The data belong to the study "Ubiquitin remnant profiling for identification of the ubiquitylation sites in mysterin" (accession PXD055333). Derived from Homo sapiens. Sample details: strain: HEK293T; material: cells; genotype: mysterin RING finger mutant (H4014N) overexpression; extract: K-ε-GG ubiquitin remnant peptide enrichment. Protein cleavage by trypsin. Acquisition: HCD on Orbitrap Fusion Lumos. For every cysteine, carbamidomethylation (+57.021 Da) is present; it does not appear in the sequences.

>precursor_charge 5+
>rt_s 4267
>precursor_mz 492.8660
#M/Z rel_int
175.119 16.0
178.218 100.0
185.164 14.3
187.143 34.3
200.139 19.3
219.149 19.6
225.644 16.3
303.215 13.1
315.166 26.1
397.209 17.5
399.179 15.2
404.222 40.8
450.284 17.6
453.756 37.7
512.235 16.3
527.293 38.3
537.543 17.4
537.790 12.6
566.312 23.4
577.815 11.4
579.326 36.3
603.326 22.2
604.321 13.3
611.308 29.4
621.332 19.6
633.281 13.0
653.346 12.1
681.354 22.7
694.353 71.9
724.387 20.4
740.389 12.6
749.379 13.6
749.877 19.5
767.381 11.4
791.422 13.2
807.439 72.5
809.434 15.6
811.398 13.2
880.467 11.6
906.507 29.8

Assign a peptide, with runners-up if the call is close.
AKDPFAHLPK(gg)STFVLDEFKR
Est. probability: 99%
Not ruled out: none close

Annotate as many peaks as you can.
807.44 y6; 694.35 y5; 404.22 y6++; 527.29 y8++; 453.76 y7++; 579.33 y4; 906.51 y7; 315.17 b3; 566.31 int(PFAHL); 621.33 y10++; 200.14 b2; 450.28 y3; 225.64 y3++; 175.12 y1; 749.38 b7-H2O; 303.22 y2; 880.47 b8; 577.82 y9++; 767.38 b7
Looks chimeric with: FNHFSLTLNTNHGHILVDYSK (5+), giving 397.21 y3; 399.18 b3; 512.24 y4; 611.31 y5; 633.28 b5; 724.39 y6